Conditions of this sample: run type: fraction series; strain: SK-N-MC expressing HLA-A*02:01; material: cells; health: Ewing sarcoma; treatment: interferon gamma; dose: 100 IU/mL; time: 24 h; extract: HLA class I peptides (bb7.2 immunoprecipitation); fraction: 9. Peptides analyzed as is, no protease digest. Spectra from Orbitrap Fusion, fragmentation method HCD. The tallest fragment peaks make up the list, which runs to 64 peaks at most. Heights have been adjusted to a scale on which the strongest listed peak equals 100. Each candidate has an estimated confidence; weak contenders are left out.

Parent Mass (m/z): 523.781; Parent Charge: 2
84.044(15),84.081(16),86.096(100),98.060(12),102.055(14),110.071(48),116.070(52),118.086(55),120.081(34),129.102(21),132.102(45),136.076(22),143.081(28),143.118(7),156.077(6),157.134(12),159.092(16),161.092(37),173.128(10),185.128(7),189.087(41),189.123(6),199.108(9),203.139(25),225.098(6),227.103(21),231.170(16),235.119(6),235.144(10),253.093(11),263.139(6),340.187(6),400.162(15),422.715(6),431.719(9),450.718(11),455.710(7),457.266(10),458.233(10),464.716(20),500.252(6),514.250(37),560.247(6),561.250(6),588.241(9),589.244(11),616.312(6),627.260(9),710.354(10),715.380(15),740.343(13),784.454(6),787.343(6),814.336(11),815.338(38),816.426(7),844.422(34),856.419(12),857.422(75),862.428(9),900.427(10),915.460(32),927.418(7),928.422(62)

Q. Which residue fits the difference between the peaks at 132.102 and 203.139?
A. The match is alanine (A): gap 71.037, residue mass 71.037.

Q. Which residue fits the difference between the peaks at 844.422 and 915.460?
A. gap=71.038; residue=alanine (A); residue mass=71.037

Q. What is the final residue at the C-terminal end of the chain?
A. It is leucine or isoleucine (L/I).

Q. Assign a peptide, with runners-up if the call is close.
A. {"KLMENVEAL": "high"}

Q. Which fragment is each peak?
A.
84.04 → imm(E-H2O)
84.08 → imm(K-NH3)
86.10 → imm(L/I)
102.06 → imm(E)
132.10 → y1
185.13 → y2-H2O
203.14 → y2
422.72 → b7(2+)
458.23 → b8(2+)
616.31 → b5
715.38 → b6
816.43 → a7
844.42 → b7
915.46 → b8
Likely also present: STFDHPELV, charge 2, m/z 522.75; its peaks: y1 118.09, b2 189.09, y2 231.17, y4 457.27, b5 588.24, b7 814.34, y7 856.42, b8 927.42